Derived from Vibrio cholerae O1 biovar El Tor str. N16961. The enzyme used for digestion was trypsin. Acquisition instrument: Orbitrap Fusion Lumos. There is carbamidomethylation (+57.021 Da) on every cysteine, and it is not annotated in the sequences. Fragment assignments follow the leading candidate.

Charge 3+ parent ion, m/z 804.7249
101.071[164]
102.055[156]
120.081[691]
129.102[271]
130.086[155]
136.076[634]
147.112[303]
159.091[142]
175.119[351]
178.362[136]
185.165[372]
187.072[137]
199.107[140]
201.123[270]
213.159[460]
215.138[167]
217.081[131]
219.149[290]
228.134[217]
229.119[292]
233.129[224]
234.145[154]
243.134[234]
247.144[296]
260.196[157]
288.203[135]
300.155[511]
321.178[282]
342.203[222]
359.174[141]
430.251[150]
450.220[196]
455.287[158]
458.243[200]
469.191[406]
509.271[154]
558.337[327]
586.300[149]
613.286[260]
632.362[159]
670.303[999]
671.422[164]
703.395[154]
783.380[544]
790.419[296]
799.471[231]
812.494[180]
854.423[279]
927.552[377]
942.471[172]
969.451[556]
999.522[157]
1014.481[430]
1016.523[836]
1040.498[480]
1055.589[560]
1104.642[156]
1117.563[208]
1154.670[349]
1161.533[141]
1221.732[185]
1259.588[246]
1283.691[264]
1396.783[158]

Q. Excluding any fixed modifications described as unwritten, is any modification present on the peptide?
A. No, nothing to report.

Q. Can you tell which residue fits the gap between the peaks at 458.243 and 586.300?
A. It works out to 128.057, which fits glutamine (Q) (residue mass 128.059).

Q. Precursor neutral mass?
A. Computed: 2411.153 Da. Method: (m/z − 1.00728) × 3.

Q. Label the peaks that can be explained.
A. {"147.112": "y1 +K", "234.145": "y2 +S", "321.178": "y3 +S", "450.220": "y4 +E", "613.286": "y5 +Y", "670.303": "y6 +G", "783.380": "y7 +L", "854.423": "y8 +A", "969.451": "y9 +D", "1040.498": "y10 +A", "359.174": "b4", "458.243": "b5 +V", "586.300": "b6 +Q", "942.471": "b10", "1259.588": "b13 +TSE", "129.102": "y1-H2O", "130.086": "y1-NH3", "430.251": "a5", "300.155": "internal-GEI", "101.071": "imm Q", "102.055": "imm E", "136.076": "imm Y"}

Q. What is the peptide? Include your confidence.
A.
1. GMLGVQGGEITSELADALGYESSK, high, 99%
Probably co-isolated: LVLEVQQQLGGGVIR (2+), giving y1 175.119, b2 213.159, y2 288.203, b4 455.287, y6 558.337, y7 671.422, y10 1055.589, y11 1154.670, y13 1396.783